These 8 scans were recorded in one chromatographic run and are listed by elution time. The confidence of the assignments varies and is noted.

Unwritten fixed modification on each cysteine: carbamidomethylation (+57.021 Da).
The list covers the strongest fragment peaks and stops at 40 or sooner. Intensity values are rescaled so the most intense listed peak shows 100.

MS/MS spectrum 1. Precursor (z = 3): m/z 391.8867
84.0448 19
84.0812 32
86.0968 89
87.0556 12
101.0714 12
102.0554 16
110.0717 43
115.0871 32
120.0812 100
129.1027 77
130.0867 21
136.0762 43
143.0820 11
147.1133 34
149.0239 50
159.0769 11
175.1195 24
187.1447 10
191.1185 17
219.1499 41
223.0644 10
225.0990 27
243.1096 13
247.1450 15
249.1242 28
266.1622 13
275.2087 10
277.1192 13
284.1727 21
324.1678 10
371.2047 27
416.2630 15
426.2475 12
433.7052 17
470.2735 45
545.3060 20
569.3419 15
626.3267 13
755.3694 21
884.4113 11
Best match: TGAELNEAIKK, probability 0.90
Modified residues: none | Chemical formula: C50H88N14O18 | Calculated monoisotopic mass: 1172.6401 Da | Error: -1.6 ppm | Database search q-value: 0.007
Annotated peaks:
147.1133: y1
275.2087: y2
159.0769: b2
129.1027: y1-H2O
130.0867: y1-NH3
84.0448: immonium E-H2O
84.0812: immonium K-NH3
86.0968: immonium L/I
87.0556: immonium N
102.0554: immonium E
Likely also present: AAFEEAEHAAK (3+, m/z 391.86): b2 143.0820, y4 426.2475, y6 626.3267, y7 755.3694, y8 884.4113

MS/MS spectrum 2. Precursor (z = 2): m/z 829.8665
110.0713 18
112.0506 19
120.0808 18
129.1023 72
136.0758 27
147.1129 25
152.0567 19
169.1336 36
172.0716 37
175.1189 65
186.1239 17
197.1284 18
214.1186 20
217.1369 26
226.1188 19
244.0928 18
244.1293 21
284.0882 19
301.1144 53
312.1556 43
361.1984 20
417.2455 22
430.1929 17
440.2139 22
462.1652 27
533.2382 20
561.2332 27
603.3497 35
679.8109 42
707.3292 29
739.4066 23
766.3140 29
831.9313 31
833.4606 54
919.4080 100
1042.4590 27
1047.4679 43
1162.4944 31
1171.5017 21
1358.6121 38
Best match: NGEPVDGAPDYMTHR, probability 0.99
Modified residues: none | Chemical formula: C69H103N21O25S | Calculated monoisotopic mass: 1657.7155 Da | Error: +1.8 ppm | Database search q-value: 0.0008
Annotated peaks:
175.1189: y1
707.3292: y5
919.4080: y7
1047.4679: y9
1162.4944: y10
1358.6121: y12
679.8109: y12 2+
172.0716: b2
301.1144: b3
284.0882: b3-NH3
169.1336: PV-CO internal
197.1284: PV internal
226.1188: GAP internal
244.0928: DGA internal
312.1556: PVD internal
440.2139: PVDGA internal
110.0713: immonium H
136.0758: immonium Y

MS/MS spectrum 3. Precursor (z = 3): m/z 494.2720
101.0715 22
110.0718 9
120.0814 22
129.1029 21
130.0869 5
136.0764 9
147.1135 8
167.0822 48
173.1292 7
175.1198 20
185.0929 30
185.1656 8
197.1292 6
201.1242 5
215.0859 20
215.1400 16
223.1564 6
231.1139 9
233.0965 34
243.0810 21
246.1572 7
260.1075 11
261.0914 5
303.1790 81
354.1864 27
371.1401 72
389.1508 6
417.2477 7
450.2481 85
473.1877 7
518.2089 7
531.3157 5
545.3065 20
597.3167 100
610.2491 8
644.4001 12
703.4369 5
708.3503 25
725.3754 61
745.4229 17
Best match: HIDEDKVIEAIAK, probability 0.90
Modified residues: none | Chemical formula: C65H109N17O22 | Calculated monoisotopic mass: 1479.7933 Da | Error: +0.6 ppm | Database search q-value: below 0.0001
Annotated peaks:
147.1135: y1
531.3157: y5
644.4001: y6
610.2491: b5
129.1029: y1-H2O
130.0869: y1-NH3
201.1242: y2-NH3
223.1564: a2
110.0718: immonium H
Likely also present: EMQFFGAR (2+, m/z 493.23): y1 175.1198, y2 246.1572, b2 261.0914, y3 303.1790, b3 389.1508, y4 450.2481, y5 597.3167, y6 725.3754

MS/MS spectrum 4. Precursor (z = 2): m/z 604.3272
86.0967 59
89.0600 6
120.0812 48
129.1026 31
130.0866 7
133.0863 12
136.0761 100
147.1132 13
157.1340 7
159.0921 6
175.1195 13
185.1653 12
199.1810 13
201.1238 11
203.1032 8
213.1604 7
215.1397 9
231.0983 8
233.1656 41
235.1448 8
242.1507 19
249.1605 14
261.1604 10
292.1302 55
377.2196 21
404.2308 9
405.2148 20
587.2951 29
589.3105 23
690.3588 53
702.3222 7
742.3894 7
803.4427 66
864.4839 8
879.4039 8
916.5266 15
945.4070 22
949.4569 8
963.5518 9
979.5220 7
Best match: AGYIITGQWAK, probability 0.75; or AGYILTGQWAK, probability 0.25
Leucine and isoleucine cannot be told apart here.
Annotated peaks (first sequence):
147.1132: y1
404.2308: y3
589.3105: y5
690.3588: y6
803.4427: y7
916.5266: y8
292.1302: b3
405.2148: b4
129.1026: y1-H2O
130.0866: y1-NH3
201.1238: y2-NH3
377.2196: a4
215.1397: IT internal
86.0967: immonium L/I
136.0761: immonium Y
159.0921: immonium W

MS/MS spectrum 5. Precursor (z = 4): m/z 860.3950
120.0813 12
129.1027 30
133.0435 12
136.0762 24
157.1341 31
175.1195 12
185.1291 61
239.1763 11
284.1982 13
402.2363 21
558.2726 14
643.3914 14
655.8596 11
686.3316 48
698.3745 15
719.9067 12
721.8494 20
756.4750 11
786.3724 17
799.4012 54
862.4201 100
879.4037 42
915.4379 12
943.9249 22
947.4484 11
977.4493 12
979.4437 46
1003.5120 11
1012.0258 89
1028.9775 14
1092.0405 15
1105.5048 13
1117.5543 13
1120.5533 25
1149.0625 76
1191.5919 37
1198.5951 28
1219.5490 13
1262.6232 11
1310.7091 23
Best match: AKEWICTICGYVAEGEEAPAKCPQCGAPASK, probability 0.90
Modified residues: only the fixed ones | Chemical formula: C146H228N40O48S4 | Calculated monoisotopic mass: 3437.5513 Da | Error: -0.1 ppm | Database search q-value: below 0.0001
Annotated peaks:
402.2363: y4
915.4379: y9
686.3316: y13 2+
721.8494: y14 2+
786.3724: y15 2+
879.4037: y17 2+
943.9249: y18 2+
979.4437: y19 2+
1028.9775: y20 2+
129.1027: y1-H2O
133.0435: immonium C(cam)
136.0762: immonium Y
Likely also present: IAVGGCPNNCVKPDLNDLGIIGQR (3+, m/z 860.77): y1 175.1195, b2 185.1291, b3 284.1982, b6 558.2726, y6 643.3914, y7 756.4750, y12 1310.7091

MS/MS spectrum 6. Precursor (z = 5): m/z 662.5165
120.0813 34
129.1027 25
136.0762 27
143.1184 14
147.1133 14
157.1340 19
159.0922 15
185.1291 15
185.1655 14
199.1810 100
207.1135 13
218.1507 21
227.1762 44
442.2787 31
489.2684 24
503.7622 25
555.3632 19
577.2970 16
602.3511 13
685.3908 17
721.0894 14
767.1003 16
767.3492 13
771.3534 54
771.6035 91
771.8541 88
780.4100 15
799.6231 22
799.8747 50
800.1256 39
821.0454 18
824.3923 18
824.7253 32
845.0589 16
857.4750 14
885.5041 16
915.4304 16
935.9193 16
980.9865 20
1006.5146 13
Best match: IISDHSGQPFEKVEADSDRDYWMIAAEAK, probability 0.90
Modified residues: none | Chemical formula: C145H218N38O49S | Calculated monoisotopic mass: 3307.5456 Da | Error: +0.2 ppm | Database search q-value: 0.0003
Annotated peaks:
147.1133: y1
218.1507: y2
489.2684: y5
602.3511: y6
935.9193: y16 2+
824.3923: y21 3+
227.1762: b2
129.1027: y1-H2O
199.1810: a2
120.0813: immonium F
136.0762: immonium Y
159.0922: immonium W
824.7253: y21 3+ 13C

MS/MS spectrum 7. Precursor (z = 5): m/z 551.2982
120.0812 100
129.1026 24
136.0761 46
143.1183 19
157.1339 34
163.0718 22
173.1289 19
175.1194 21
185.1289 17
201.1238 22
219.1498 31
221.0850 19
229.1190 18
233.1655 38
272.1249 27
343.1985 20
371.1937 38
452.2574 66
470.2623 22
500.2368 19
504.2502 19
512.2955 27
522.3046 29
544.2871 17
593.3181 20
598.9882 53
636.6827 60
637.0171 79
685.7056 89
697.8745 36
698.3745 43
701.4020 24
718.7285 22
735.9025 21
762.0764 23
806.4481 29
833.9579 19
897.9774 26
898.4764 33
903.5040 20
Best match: VGDVVEVFIENQEDKKGQLILSHR, probability 0.90
Modified residues: none | Chemical formula: C121H198N34O39 | Calculated monoisotopic mass: 2751.4555 Da | Error: -0.3 ppm | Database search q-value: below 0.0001
Annotated peaks:
175.1194: y1
512.2955: y4
897.9774: y15 2+
598.9882: y15 3+
636.6827: y16 3+
685.7056: y17 3+
718.7285: y18 3+
272.1249: b3
371.1937: b4
470.2623: b5
698.3745: b7
129.1026: a2
343.1985: a4
173.1289: LS-CO internal
201.1238: LS internal
229.1190: VE internal
504.2502: FIEN internal
120.0812: immonium F
637.0171: y16 3+ 13C
898.4764: y15 2+ 13C

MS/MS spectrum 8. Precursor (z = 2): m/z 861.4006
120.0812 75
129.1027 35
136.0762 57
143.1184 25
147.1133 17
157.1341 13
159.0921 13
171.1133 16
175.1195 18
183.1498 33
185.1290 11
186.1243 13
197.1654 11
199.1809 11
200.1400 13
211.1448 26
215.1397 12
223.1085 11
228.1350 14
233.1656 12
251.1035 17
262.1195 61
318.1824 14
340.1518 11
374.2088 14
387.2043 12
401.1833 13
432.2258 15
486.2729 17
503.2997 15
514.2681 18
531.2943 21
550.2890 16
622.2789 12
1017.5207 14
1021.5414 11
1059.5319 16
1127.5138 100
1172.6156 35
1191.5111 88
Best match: GIFNVPDDEIWNM[Oxidation]R, probability 0.90
Modified residues: oxidation on M13 | Chemical formula: C76H112N20O24S | Calculated monoisotopic mass: 1720.7879 Da | Error: -0.7 ppm | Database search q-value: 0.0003
Annotated peaks:
175.1195: y1
622.2789: y4
1191.5111: y9
171.1133: b2
318.1824: b3
432.2258: b4
531.2943: b5
1127.5138: y9-CH4SO
514.2681: b5-NH3
143.1184: a2
503.2997: a5
120.0812: immonium F
159.0921: immonium W

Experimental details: Proteomic stable isotope probing was used to identify active members of mouse cecal microbiota that assimilate carbon from glucose. Cecal microbiota were incubated anaerobically in deoxygenated M9 medium with 100% U-13C glucose, and proteins were analysed by metaproteomics to measure 13C incorporation. Sample details: organism: mouse cecal microbiota; treatment: 100% U-13C glucose labelling; medium: deoxygenated M9 medium with 0.3 g/L sodium thioglycolate; setting: anaerobic incubation. Digestion was done with trypsin. MS/MS on Orbitrap Fusion Lumos, fragmentation by HCD.